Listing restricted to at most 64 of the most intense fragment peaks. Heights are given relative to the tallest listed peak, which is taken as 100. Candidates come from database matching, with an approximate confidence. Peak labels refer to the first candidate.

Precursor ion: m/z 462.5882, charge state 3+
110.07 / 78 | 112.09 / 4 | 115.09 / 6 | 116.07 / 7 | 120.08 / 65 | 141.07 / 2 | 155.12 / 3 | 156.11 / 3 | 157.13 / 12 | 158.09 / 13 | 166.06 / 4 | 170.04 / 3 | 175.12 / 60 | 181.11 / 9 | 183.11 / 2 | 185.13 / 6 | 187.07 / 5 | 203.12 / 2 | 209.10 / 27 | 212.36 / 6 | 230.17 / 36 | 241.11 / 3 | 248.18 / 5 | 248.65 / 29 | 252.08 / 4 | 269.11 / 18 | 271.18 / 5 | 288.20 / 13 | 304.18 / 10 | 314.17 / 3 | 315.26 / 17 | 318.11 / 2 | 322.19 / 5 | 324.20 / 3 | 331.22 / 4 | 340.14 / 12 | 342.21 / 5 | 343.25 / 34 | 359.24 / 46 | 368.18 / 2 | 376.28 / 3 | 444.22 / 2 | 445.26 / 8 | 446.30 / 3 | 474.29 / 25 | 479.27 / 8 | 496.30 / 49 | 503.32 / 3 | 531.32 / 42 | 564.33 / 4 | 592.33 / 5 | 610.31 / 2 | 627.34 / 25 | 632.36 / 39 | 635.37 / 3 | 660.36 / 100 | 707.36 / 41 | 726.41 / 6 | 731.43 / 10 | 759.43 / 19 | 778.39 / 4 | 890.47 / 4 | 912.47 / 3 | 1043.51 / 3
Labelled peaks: immonium H = 110.07, immonium R-NH3 = 112.09, int AL-CO = 157.13, y1-NH3 = 158.09, y1 = 175.12, int HA-CO = 181.11, int AL = 185.13, int GE = 187.07, int HA = 209.10, intact tag = 230.17, int MH-CO = 241.11, y4++ = 248.65, int MH = 269.11, y2-NH3 = 271.18, y2 = 288.20, y5++ = 314.17, a1 = 315.26, int MGE = 318.11, int HAL = 322.19, int MHA = 340.14, y3-NH3 = 342.21, b1 = 343.25, y3 = 359.24, int VMH = 368.18, a2 = 446.30, b2 = 474.29, y4-NH3 = 479.27, y4 = 496.30, a3 = 503.32, b3 = 531.32, y5-NH3 = 610.31, y5 = 627.34, a4 = 632.36, b4 = 660.36, y6 = 726.41, a5 = 731.43, b5 = 759.43, b6 = 890.47, y8 = 912.47, y9 = 1043.51
Best match: [TMT6plex]-IMGEVMHALR [99%]
PTMs: a TMT 6/10/11-plex tag on the N-terminus | Theoretical neutral mass: 1384.7522 Da | Explained intensity: 80% | Cleavages seen: 9 of 9 | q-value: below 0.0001 | From protein: LIM domain binding 3 (LDB3, A0A5F5Q0G6) | Protein's organism: Equus caballus | Residues whose order the peaks leave open: none

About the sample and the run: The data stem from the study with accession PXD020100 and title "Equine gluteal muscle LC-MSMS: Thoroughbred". In terms of species, the sample is from Equus caballus. Conditions of this sample: strain: Thoroughbred; material: gluteus medius muscle; mixed groups: 5 RER-susceptible and 5 control horses in one TMT11 multiplex. Proteolytic enzyme: trypsin. MS instrument: Q Exactive HF.